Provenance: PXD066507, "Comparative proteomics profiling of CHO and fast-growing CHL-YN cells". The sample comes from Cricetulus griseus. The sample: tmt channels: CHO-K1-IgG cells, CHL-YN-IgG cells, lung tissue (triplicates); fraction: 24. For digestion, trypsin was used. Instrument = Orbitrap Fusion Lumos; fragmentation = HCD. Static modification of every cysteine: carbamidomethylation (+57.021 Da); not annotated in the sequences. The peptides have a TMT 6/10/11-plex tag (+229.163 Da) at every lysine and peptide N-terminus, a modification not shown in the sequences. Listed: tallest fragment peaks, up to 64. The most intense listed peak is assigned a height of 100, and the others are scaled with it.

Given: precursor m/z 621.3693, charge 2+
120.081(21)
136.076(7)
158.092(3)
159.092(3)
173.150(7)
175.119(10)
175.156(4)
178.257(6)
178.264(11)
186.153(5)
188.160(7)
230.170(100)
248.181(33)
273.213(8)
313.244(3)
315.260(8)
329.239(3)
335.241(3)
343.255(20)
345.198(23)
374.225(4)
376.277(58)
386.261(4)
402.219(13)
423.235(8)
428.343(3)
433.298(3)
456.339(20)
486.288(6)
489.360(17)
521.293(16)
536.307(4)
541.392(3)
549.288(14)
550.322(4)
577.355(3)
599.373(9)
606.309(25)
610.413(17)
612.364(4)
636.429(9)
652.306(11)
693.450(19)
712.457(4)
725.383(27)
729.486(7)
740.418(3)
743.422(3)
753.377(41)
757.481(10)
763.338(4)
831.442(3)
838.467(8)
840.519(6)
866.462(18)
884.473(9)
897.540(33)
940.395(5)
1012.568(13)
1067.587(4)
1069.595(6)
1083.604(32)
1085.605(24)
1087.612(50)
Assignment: DGFGFIK
Est. probability: 0.99
Modifications: only the fixed ones; Calculated monoisotopic mass: 1240.7222 Da; Precursor mass error: +1.5 ppm; Matched intensity: 53%; Backbone bonds with an ion: 6 of 6; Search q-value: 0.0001; Measured neutral mass: 1240.724 Da; Residues the ladder does not order: none
Peak assignments: y1 376.28, y2 489.36, y3 636.43, y4 693.45, y5 840.52, y6 897.54, b1 345.20, b2 402.22, b3 549.29, b4 606.31, b5 753.38, b6 866.46, a2 374.23, a3 521.29, a5 725.38, a6 838.47, precursor-H2O++ 612.36, immonium F 120.08, intact tag 230.17